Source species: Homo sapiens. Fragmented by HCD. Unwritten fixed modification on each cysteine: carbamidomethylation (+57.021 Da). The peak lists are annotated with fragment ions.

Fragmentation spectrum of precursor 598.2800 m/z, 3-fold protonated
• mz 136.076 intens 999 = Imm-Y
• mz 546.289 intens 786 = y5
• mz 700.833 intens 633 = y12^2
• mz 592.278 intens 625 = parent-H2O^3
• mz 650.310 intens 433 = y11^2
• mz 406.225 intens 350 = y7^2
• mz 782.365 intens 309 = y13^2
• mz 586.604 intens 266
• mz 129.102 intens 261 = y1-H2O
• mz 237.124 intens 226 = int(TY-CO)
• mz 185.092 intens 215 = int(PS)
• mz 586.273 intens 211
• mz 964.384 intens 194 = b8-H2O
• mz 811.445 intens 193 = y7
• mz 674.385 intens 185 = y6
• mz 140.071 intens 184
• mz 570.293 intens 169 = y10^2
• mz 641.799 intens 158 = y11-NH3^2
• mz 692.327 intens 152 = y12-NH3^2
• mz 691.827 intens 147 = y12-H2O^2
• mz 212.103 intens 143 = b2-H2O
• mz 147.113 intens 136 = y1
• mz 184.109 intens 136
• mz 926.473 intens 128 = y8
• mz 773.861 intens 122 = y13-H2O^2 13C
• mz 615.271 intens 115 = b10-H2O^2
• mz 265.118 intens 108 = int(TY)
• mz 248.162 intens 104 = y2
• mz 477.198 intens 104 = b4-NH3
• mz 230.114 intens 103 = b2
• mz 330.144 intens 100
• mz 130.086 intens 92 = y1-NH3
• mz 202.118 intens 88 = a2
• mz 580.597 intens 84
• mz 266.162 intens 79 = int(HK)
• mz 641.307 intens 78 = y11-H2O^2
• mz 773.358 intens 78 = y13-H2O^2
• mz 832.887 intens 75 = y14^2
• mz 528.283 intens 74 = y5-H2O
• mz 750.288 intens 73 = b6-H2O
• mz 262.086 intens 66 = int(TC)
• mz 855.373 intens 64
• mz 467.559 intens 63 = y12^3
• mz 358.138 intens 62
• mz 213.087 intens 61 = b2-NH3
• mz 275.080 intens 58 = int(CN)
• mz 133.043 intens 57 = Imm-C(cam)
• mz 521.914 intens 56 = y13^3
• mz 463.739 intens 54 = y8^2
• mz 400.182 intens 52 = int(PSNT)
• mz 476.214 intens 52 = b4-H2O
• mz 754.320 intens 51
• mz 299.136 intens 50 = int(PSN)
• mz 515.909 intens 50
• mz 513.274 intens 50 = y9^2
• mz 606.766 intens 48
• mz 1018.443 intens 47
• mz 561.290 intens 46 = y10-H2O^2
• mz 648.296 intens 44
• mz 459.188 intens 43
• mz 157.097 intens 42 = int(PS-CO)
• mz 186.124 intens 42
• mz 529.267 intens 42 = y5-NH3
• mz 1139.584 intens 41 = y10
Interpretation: QTYTCNVDHKPSNTK 99%
Chemical formula: C74H117N23O27S | Precursor error: -1.6 ppm | Observed mass: 1791.818 Da